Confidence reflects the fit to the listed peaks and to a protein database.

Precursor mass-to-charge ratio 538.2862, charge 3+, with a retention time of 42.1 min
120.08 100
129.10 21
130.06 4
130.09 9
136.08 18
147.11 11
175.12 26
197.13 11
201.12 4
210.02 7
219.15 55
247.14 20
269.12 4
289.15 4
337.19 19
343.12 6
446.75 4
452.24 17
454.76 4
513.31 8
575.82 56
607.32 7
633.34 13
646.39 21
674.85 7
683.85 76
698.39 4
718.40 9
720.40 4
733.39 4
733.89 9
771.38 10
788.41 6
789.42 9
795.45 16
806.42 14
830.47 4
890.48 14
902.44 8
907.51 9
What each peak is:
| m/z | ion |
|---|---|
| 175.12 | y_1 |
| 907.51 | y_8 |
| 575.82 | y_11²⁺ |
| 633.34 | y_12²⁺ |
| 683.85 | y_13²⁺ |
| 733.39 | y_14²⁺ |
| 247.14 | b_2 |
| 718.40 | y_6-NH3 |
| 890.48 | y_8-NH3 |
| 674.85 | y_13-H2O²⁺ |
| 219.15 | a_2 |
| 201.12 | int. VT |
| 120.08 | Imm-F |
Matches: {"FVTDGSVTASGFRLR": "90%"}
Mods: none
Formula: C71H113N21O22
Calculated mass: 1611.8369 Da
Error: -0.1 ppm
Intensity explained: 60%
Measured neutral mass: 1611.837 Da

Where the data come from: The analysed material came from Homo sapiens. The sample: material: urine; method: MStern blot, Q Exactive, 75 min gradient, DDA. The peptides come from proteins digested with trypsin. How were the ions fragmented? By HCD.